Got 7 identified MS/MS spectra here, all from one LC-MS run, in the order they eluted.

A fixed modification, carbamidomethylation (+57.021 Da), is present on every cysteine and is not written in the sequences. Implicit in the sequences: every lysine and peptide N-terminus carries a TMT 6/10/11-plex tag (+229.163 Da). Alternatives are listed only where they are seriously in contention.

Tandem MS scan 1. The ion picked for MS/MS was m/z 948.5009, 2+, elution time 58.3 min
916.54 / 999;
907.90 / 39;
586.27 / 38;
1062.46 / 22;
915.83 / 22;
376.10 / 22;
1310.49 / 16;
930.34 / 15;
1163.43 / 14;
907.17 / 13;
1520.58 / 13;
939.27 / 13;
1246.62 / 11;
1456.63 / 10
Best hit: AGLNCSTETM[Oxidation]PIK
ID confidence: fairly confident
Explained intensity: 9% | Bond coverage: 4 of 12 | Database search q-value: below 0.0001 | Taxon: Mus musculus | Precursor neutral mass: 1894.987 Da
Fragment assignments:
y1	376.10
y3	586.27
b8	1062.46
b9	1163.43
b10	1310.49

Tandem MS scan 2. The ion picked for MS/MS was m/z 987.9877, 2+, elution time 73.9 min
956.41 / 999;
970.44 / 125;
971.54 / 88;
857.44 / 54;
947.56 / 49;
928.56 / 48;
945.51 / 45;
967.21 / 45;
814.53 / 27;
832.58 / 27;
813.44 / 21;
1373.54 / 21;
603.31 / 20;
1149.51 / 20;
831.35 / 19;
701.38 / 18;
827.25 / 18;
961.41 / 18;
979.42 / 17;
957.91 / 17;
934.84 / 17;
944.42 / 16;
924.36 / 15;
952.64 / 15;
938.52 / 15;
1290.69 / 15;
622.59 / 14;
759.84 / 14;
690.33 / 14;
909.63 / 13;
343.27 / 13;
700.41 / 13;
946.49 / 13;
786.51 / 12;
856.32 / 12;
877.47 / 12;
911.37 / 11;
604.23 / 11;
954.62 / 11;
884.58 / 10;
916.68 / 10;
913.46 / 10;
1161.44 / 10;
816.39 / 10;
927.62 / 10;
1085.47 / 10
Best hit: LMESHGFEEYM[Oxidation]K
ID confidence: fairly confident
Explained intensity: 1% | Bond coverage: 1 of 11 | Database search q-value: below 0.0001 | Taxon: Mus musculus | Precursor neutral mass: 1973.961 Da
Fragment assignments:
b3	603.31

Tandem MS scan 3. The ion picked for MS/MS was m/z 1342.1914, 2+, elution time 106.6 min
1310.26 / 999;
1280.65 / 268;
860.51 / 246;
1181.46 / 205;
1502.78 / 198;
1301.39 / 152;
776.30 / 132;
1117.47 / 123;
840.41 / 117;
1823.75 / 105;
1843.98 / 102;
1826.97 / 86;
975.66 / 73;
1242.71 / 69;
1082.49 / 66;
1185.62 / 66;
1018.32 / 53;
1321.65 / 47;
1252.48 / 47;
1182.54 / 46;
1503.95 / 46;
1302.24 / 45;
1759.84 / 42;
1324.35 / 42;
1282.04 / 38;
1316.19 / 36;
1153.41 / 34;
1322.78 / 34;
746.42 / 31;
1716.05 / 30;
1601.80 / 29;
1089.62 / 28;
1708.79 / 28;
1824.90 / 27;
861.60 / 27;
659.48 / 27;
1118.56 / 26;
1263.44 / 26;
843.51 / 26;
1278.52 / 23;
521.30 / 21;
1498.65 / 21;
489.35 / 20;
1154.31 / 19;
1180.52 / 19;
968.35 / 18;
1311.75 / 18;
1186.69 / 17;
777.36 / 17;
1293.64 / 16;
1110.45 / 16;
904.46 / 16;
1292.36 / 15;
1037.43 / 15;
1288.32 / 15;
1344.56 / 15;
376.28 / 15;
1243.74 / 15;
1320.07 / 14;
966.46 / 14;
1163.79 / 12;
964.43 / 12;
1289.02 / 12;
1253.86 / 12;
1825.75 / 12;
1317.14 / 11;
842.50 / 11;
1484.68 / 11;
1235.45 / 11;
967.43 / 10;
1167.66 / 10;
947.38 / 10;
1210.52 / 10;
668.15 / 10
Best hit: YQM[Oxidation]GDQNVYPGPIDNSGLLK
ID confidence: confident
Explained intensity: 42% | Bond coverage: 13 of 19 | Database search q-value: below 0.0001 | Taxon: Mus musculus | Precursor neutral mass: 2682.368 Da
Fragment assignments:
y1	376.28
y2	489.35
y4	659.48
y5	746.42
y6	860.51
y7	975.66
y9	1185.62
y10	1242.71
y12	1502.78
y13	1601.80
y14	1716.05
y15	1843.98
b2	521.30
b5	840.41
b7	1082.49
b8	1181.46
b11	1498.65
b13	1708.79
b14	1823.75
y6-NH3	843.51
y11-H2O	1321.65
y15-NH3	1826.97
a8	1153.41
y6 isotope	861.60
b8 isotope	1182.54
y9 isotope	1186.69
y10 isotope	1243.74
y12 isotope	1503.95
b14 isotope	1824.90

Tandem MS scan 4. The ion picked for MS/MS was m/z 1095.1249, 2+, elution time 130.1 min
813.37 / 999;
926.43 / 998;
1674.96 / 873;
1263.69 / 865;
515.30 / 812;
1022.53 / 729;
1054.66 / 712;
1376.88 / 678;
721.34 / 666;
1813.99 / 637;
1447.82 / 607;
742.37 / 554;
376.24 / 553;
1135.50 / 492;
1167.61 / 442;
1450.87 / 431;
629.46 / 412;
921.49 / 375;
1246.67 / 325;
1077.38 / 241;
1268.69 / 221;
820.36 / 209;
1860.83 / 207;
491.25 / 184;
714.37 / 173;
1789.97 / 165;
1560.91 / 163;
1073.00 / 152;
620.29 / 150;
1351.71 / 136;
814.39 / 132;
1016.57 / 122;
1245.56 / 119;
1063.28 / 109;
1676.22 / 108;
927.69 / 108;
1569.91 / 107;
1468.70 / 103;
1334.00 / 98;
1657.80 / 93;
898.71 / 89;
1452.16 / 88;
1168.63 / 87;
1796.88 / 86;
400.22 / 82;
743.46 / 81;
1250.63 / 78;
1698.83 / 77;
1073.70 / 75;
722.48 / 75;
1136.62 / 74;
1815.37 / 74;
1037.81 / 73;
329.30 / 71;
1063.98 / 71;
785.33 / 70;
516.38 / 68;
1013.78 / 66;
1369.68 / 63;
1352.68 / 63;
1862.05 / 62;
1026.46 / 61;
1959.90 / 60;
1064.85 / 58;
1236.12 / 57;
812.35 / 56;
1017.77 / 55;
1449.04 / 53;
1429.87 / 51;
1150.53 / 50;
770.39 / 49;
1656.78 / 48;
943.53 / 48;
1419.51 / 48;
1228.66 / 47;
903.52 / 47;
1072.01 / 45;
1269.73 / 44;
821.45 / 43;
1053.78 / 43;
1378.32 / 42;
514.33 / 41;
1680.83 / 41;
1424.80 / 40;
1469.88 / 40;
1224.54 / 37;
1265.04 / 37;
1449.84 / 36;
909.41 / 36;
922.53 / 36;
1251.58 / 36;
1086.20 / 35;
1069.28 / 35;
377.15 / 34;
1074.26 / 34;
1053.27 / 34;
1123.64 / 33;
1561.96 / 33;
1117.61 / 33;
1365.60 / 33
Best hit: VADNLAIQLTTVTEDK
ID confidence: confident
Explained intensity: 85% | Bond coverage: 15 of 15 | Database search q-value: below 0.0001 | Taxon: Mus musculus | Precursor neutral mass: 2188.235 Da
Fragment assignments:
y1	376.24
y2	491.25
y3	620.29
y4	721.34
y5	820.36
y6	921.49
y7	1022.53
y8	1135.50
y9	1263.69
y10	1376.88
y11	1447.82
y12	1560.91
y13	1674.96
y14	1789.97
y15	1860.83
b1	329.30
b2	400.22
b3	515.30
b4	629.46
b5	742.37
b6	813.37
b7	926.43
b8	1054.66
b9	1167.61
b10	1268.69
b11	1369.68
b12	1468.70
b13	1569.91
b14	1698.83
b15	1813.99
y6-H2O	903.52
y8-H2O	1117.61
y9-H2O	1245.56
y9-NH3	1246.67
y11-H2O	1429.87
y13-NH3	1657.80
b7-NH3	909.41
b10-H2O	1250.63
b11-H2O	1351.71
b12-H2O	1450.87
b14-H2O	1680.83
b15-NH3	1796.88
a5	714.37
precursor-H2O 2+	1086.20
y1 isotope	377.15
b3 isotope	516.38
y4 isotope	722.48
b5 isotope	743.46
b6 isotope	814.39
y5 isotope	821.45
y6 isotope	922.53
y8 isotope	1136.62
b9 isotope	1168.63
b10-H2O isotope	1251.58
b10 isotope	1269.73
b12 isotope	1469.88
y12 isotope	1561.96

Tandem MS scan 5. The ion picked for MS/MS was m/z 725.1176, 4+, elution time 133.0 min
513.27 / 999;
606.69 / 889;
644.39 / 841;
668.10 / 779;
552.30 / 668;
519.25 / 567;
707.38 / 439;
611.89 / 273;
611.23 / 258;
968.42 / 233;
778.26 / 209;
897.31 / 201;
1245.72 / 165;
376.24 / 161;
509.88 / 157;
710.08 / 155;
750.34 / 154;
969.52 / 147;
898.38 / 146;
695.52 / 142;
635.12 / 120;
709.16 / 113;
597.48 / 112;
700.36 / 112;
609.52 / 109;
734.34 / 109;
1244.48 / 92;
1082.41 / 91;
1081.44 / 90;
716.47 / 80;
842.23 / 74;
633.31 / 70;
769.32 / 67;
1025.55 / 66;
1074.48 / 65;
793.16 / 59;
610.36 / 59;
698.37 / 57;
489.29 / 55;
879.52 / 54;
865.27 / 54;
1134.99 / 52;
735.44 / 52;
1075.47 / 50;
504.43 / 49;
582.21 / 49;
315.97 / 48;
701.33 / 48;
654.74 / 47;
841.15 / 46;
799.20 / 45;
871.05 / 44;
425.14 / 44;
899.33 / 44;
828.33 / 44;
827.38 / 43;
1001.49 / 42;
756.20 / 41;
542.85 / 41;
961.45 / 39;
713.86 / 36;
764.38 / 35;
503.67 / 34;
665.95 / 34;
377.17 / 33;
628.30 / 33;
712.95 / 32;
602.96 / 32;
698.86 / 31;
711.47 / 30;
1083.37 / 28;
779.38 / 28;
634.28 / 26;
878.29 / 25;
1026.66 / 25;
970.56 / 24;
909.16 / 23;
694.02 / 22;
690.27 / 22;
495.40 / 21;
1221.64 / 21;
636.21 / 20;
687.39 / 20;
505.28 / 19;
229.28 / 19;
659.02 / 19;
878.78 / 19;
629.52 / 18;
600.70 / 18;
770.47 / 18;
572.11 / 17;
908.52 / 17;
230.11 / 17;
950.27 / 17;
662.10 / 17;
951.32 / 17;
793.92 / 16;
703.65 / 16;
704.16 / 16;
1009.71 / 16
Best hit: ERDPFEVDLSHVYLAYTEESLR
ID confidence: confident
Explained intensity: 42% | Bond coverage: 9 of 21 | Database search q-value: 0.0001 | Taxon: Mus musculus | Precursor neutral mass: 2896.441 Da
Fragment assignments:
y4	504.43
y5	633.31
y6	734.34
y7	897.31
y8	968.42
y9	1081.44
y10	1244.48
b8 2+	609.52
b11 2+	778.26
b11 3+	519.25
b12 2+	827.38
b13 2+	909.16
b13 3+	606.69
b14 3+	644.39
b15 3+	668.10
b16 2+	1082.41
y4 isotope	505.28
y5 isotope	634.28
y6 isotope	735.44
y8 isotope	969.52

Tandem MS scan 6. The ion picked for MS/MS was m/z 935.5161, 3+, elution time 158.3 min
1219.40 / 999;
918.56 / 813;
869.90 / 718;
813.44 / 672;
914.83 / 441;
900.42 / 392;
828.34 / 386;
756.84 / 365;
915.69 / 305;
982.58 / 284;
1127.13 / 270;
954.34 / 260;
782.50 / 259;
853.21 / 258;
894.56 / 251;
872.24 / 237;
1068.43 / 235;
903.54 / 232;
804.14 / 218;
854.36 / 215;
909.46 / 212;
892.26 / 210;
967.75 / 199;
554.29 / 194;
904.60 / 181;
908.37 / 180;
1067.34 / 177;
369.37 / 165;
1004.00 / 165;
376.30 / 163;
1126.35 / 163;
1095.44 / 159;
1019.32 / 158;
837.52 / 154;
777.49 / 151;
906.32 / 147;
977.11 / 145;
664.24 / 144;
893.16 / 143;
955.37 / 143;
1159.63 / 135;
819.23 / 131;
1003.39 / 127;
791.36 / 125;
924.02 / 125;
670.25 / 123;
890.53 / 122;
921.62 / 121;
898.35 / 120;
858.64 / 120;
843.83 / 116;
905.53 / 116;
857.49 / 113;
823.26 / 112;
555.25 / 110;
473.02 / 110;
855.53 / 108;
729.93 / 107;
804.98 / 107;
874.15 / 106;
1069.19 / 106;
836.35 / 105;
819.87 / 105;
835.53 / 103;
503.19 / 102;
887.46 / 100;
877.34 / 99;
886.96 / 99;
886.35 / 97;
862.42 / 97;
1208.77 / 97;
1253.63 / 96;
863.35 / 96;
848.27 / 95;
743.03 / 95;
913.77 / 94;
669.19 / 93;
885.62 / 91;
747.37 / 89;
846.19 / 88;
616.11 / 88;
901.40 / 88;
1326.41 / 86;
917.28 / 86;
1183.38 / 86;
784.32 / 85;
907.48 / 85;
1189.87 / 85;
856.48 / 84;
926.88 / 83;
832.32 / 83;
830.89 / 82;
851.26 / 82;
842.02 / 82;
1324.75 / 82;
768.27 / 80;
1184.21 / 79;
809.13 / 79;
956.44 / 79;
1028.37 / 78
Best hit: ALDREEQPELTLILTALDGGAPPR
ID confidence: fairly confident
Explained intensity: 21% | Bond coverage: 10 of 23 | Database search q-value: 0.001 | Precursor neutral mass: 2803.526 Da
Fragment assignments:
y6	554.29
y7	669.19
y8	782.50
y9	853.21
y10	954.34
y11	1067.34
y16 2+	819.23
b11 2+	756.84
b12 2+	813.44
b13 2+	869.90
b18 2+	1126.35
b20 2+	1183.38
y10 isotope	955.37

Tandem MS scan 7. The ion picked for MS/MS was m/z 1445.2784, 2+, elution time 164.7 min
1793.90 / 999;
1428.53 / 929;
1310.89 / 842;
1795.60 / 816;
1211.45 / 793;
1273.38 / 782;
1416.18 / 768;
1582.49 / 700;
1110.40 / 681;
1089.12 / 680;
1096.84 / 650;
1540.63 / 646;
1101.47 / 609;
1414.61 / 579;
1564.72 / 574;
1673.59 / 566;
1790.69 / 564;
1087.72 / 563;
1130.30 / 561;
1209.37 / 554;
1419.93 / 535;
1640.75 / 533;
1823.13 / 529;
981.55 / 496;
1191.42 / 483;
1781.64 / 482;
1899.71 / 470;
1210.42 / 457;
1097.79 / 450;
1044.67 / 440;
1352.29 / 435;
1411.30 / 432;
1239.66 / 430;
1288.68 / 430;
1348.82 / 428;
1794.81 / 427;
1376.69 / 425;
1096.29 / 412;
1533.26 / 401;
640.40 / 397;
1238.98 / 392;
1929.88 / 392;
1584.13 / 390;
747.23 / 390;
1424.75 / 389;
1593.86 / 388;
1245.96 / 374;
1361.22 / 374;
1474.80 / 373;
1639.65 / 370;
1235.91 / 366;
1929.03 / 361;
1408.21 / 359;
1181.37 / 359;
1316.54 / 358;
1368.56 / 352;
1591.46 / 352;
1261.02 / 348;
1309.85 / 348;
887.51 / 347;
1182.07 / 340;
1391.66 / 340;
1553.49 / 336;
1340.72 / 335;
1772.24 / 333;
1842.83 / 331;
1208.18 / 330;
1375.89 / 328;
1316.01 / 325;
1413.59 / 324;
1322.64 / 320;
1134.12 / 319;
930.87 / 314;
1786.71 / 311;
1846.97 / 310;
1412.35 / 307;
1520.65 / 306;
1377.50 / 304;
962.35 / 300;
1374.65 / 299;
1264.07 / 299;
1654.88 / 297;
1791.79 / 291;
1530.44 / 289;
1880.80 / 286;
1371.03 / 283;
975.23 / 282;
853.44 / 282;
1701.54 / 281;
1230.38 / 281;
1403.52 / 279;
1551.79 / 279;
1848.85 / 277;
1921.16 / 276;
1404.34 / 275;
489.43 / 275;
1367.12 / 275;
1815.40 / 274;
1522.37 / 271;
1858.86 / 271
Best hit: LAPEVLEDLVQNTEFSEQELK
ID confidence: fairly confident
Explained intensity: 7% | Bond coverage: 5 of 20 | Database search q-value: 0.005 | Taxon: Mus musculus | Precursor neutral mass: 2888.542 Da
Fragment assignments:
y2	489.43
y6	962.35
y13	1793.90
b4	640.40
b7	981.55
y13 isotope	1794.81

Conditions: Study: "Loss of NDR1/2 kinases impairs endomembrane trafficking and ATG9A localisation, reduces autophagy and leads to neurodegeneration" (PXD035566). Species: Mus musculus. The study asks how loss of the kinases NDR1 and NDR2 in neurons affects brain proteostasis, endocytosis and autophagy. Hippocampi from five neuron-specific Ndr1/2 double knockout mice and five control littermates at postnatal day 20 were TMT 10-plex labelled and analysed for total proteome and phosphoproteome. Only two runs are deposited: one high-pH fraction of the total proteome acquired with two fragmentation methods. Experimental condition: strain: C57BL/6J background; material: hippocampus; time: postnatal day 20; extract: total proteome (phospho-enrichment flow-through), high-pH reversed-phase fraction; tmt mix: 5 control and 5 Ndr1/2 double knockout hippocampi; fraction: high-pH fraction 4. Protease: trypsin. MS instrument: Orbitrap Eclipse | fragmentation: CID. Low-resolution MS/MS; allow 0.5 m/z on fragment masses.